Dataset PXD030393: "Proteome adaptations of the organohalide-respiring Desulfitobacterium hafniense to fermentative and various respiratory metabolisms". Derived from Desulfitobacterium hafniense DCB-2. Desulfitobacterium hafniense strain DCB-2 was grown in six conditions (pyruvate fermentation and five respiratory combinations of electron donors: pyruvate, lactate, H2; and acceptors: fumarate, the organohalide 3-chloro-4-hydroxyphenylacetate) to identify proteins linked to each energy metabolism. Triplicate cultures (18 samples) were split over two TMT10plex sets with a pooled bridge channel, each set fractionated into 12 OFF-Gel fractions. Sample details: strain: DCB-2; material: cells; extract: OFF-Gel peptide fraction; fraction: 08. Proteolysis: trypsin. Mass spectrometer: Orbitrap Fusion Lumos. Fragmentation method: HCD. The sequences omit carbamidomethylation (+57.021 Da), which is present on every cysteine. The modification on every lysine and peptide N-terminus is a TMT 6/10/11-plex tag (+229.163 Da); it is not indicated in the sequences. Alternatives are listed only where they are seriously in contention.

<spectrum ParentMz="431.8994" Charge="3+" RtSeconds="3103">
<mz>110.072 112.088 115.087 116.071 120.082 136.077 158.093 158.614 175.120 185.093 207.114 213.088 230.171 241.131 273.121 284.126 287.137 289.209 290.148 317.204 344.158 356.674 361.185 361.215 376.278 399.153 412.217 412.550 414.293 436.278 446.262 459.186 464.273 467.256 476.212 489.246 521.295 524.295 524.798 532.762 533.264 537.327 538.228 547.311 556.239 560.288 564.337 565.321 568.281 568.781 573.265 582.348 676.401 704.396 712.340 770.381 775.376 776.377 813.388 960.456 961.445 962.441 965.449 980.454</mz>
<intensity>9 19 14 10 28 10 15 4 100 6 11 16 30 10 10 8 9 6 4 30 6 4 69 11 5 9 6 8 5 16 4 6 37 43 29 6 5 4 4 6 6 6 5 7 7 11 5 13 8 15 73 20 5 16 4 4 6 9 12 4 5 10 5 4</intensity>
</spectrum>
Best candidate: SFTRPDADR
Chance of being right: 99%
Modified residues: only the fixed ones
Elemental formula: C52[13C]4H89N16[15N]O18
Calculated mass: 1292.6676 Da
Bonds covered: 8 of 8
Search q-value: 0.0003
Source protein: Phenylalanine--tRNA ligase beta subunit (pheT, B8G0L9)
Specificity: one end was not made by the enzyme
Order taken from the database: none
Identified fragments:
y1 +R: 175.120
y2 +D: 290.148
y3 +A: 361.185
y4 +D: 476.212
y5 +P: 573.265
y5^2: 287.137
y8^2 +FTR: 489.246
b1 +S: 317.204
b2 +F: 464.273
b3 +T: 565.321
b4^2 +R: 361.215
b6^2 +PD: 467.256
b8^2 +AD: 560.288
y1-NH3: 158.093
y2-NH3: 273.121
y3-NH3: 344.158
y4-NH3: 459.186
y5-NH3: 556.239
y6-NH3: 712.340
y6-NH3^2: 356.674
y7-NH3: 813.388
y8-NH3: 960.456
b2-H2O: 446.262
b3-H2O: 547.311
b4-NH3: 704.396
a1: 289.209
a2: 436.278
a3: 537.327
internal PD-CO: 185.093
internal PD: 213.088
internal PDA: 284.126
internal PDAD: 399.153
imm(R-NH3): 112.088
imm(F): 120.082
tag ion: 230.171